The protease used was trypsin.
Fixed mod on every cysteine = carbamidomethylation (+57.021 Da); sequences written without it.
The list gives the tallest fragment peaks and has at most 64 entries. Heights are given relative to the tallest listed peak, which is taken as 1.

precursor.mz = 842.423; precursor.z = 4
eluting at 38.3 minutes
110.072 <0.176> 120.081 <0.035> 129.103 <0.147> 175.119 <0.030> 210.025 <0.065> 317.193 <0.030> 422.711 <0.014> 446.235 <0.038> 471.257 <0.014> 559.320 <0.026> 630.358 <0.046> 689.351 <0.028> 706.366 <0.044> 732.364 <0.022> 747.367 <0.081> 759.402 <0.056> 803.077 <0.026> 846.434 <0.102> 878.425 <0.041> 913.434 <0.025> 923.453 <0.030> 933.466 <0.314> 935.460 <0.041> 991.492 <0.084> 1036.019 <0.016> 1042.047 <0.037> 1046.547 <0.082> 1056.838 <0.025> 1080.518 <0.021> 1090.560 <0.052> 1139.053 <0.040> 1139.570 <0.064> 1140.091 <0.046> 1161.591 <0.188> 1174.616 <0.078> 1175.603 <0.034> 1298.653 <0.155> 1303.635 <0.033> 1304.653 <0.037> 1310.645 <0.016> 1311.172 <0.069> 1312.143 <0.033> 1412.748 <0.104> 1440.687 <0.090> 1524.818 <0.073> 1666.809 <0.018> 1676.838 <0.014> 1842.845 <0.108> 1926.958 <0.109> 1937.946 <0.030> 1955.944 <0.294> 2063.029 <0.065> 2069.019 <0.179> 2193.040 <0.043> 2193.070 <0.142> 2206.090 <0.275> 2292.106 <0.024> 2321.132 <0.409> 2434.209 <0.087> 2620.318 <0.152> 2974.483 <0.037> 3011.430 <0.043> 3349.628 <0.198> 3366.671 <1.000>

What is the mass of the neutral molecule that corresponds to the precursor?
It comes to 3365.663 Da, via (m/z − 1.00728) × 4.

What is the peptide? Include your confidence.
KAGVDEFPFVAHLLSWEHEQISSEALEAAR (confidence 0.99)

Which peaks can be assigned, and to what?
3366.671 [parent+] | 2321.132 [b20+] | 933.466 [y9+] | 1955.944 [y17+] | 2206.090 [y19+] | 1161.591 [b11+] | 2069.019 [y18+] | 110.072 [imm. H] | 1298.653 [b12+] | 2620.318 [y23+] | 2193.070 [b19+] | 1926.958 [b17+] | 1842.845 [y16+] | 846.434 [y8+] | 1440.687 [y13+] | 2434.209 [b21+] | 991.492 [b9+] | 1046.547 [y10+] | 747.367 [b7+] | 1174.616 [y11+] | 1524.818 [b14+] | 759.402 [y7+] | 1090.560 [b10+] | 630.358 [y6+] | 706.366 [b13++] | 3011.430 [y26+] | 878.425 [y15++] | 1139.053 [y20++] | 446.235 [y4+] | 1304.653 [b23++] | 120.081 [imm. F] | 1303.635 [y12+] | 317.193 [y3+] | 1937.946 [y17-H2O+] | 175.119 [y1+] | 559.320 [y5+] | 913.434 [y16-NH3++] | 1310.645 [y23++] | 471.257 [b5+] | 422.711 [b8++]

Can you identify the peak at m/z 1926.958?
Ion b17+ is the peak at m/z 1926.958: the first 17 residues (KAGVDEFPFVAHLLSWE), charge 1+.